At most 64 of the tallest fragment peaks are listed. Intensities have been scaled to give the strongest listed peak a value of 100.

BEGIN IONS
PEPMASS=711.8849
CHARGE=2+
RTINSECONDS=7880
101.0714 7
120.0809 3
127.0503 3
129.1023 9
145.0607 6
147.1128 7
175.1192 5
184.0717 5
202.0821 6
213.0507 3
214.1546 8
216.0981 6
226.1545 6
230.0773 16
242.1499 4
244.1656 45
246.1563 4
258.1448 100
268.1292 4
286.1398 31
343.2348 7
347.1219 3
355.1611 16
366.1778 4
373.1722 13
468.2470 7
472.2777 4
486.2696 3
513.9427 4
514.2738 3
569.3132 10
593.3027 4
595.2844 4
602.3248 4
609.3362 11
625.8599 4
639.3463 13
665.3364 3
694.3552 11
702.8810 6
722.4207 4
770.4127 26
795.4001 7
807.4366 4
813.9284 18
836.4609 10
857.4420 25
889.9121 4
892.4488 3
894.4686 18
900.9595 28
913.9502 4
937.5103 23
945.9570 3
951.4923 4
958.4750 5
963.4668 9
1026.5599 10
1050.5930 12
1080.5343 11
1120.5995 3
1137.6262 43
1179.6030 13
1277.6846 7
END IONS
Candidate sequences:
* D[Carbamidomethyl]LSLTNIHEVPK (50%)
* [Carbamidomethyl]-DLSLTNIHEVPK (40%)
Precursor neutral mass: 1421.755 Da
Peak annotations, taking the likeliest candidate: y1-18 at 129.1023, a1 at 145.0607, y1 at 147.1128, internal TN at 216.0981, y2-18 at 226.1545, y2 at 244.1656, a2 at 258.1448, b2-18 at 268.1292, b2 at 286.1398, y3 at 343.2348, b3-18 at 355.1611, internal HEV at 366.1778, b3 at 373.1722, b4-18 at 468.2470, y4 at 472.2777, y10^2+ at 569.3132, y5 at 609.3362, y11^2+ at 625.8599, p-18^2+ at 702.8810, y6 at 722.4207, y7 at 836.4609, y8 at 937.5103, b8 at 951.4923, y9 at 1050.5930, b9 at 1080.5343, y10-17 at 1120.5995, y10 at 1137.6262, b10 at 1179.6030

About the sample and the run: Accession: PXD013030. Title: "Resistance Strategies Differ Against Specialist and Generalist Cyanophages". Sample details: organism: Synechococcus; treatment: cyanophage infection. The protease used was trypsin. Instrument used: Q Exactive. Fragmentation used: HCD.